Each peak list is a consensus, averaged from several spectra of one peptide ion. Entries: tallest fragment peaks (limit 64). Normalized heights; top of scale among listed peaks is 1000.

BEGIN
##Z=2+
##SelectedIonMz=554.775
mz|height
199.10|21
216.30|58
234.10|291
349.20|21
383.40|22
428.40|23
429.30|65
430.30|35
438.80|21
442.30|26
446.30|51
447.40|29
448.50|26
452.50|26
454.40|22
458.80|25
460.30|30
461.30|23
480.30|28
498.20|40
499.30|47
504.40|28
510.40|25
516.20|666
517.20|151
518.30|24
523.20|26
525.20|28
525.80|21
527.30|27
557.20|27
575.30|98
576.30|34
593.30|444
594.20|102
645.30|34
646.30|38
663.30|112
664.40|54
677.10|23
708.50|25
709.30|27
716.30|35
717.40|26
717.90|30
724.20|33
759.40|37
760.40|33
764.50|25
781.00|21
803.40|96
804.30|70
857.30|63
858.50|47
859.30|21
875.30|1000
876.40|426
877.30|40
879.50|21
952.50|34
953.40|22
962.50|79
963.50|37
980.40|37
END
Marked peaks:
* 234.10 = y2+
* 349.20 = y3+
* 446.30 = y4+
* 593.30 = y5+
* 952.50 = y8+
* 516.20 = b4+
* 663.30 = b5+
* 760.40 = b6+
* 875.30 = b7+
* 962.50 = b8+
* 575.30 = y5-H2O+
* 498.20 = b4-H2O+
* 499.30 = b4-NH3+
* 645.30 = b5-H2O+
* 646.30 = b5-NH3+
* 857.30 = b7-H2O+
* 517.20 = b4+ isotope
* 594.20 = y5+ isotope
* 664.40 = b5+ isotope
* 876.40 = b7+ isotope
* 953.40 = y8+ isotope
* 963.50 = b8+ isotope
Top candidate: RPFDFPDSK
Confidence: 99%
Other contenders: none in contention
Elemental formula: C51H73N13O15
Monoisotopic mass: 1107.5349 Da

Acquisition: The sample comes from Escherichia coli. Fragmentation technique: CID. Fragment tolerance: 0.5 m/z.